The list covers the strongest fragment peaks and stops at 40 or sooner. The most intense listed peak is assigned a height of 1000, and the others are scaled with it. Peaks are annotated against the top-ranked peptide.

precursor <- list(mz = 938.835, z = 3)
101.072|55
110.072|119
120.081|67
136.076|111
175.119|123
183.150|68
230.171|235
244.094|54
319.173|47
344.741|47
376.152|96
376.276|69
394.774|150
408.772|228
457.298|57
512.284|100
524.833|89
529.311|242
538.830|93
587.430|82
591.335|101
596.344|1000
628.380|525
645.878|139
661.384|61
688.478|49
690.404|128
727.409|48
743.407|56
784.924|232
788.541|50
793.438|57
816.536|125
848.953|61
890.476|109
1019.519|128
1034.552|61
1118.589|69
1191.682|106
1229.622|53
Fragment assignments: {"596.344": "b6^2", "628.380": "y6", "529.311": "y5", "230.171": "whole tag", "784.924": "b9^2", "408.772": "b3^2", "645.878": "b7^2", "1019.519": "y9", "816.536": "b3", "175.119": "y1", "136.076": "imm(Y)", "890.476": "y8", "1191.682": "b6", "512.284": "y5-17", "376.152": "int(PYD)", "538.830": "b5^2", "587.430": "b1", "1118.589": "y10", "120.081": "imm(F)", "848.953": "b10^2", "457.298": "b4^2", "743.407": "y7", "101.072": "imm(Q)", "244.094": "int(DQ)", "1229.622": "y11-17", "788.541": "a3", "688.478": "b2", "727.409": "b8^2", "319.173": "y3", "344.741": "b2^2"}
Peptide candidates:
1. [TMT6plex]-K[TMT6plex]TQPYDVYDQVEFDVPIGSR - near certain
Source protein: NADH dehydrogenase [ubiquinone] iron-sulfur protein 2, mitochondrial (Ndufs2, Q91WD5)
Neutral mass: 2813.483 Da

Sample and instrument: Source species: Mus musculus. The sample: material: skeletal muscle. Proteolytic enzyme: trypsin. Instrument used: Q Exactive HF.